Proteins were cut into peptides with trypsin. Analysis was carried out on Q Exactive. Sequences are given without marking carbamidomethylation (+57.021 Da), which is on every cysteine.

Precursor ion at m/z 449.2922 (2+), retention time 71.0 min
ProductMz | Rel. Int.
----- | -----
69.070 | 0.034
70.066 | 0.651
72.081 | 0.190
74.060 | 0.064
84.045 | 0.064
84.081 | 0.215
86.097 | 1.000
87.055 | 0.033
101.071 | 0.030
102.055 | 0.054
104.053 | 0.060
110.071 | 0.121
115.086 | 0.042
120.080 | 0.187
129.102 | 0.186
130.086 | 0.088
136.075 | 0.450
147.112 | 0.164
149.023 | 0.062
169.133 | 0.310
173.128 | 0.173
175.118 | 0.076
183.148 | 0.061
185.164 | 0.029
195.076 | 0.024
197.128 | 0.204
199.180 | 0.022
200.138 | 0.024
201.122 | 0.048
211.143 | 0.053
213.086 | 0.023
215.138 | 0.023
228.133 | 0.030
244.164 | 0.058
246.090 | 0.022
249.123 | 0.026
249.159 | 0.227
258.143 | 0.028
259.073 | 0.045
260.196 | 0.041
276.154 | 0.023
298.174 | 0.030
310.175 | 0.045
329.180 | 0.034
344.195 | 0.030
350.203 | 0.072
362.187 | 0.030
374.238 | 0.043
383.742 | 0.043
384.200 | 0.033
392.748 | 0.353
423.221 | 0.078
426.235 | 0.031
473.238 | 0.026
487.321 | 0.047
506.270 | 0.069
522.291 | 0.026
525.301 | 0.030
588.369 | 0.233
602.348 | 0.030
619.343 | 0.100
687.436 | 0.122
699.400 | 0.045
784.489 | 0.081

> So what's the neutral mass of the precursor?
896.570 Da, the result of (m/z minus 1.00728) times 2.

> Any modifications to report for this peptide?
The answer is no.

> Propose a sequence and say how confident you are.
IPVTLNLK - very strong

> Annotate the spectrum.
147.11 = y1; 260.20 = y2; 374.24 = y3; 487.32 = y4; 244.16 = y4++; 588.37 = y5; 687.44 = y6; 784.49 = y7; 392.75 = y7++; 211.14 = b2; 129.10 = y1-H2O; 130.09 = y1-NH3; 383.74 = y7-H2O++; 183.15 = a2; 169.13 = int. PV-CO; 173.13 = int. VT-CO; 197.13 = int. PV; 200.14 = int. LN-CO; 201.12 = int. VT; 215.14 = int. TL; 228.13 = int. LN; 298.17 = int. PVT; 329.18 = int. TLN; 525.30 = int. PVTLN; 70.07 = immonium P; 72.08 = immonium V; 74.06 = immonium T; 84.08 = immonium K-NH3; 86.10 = immonium L/I; 87.06 = immonium N

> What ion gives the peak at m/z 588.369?
At m/z 588.369: y5, corresponding to the last 5 residues (TLNLK), charge 1+.

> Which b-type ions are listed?
b2.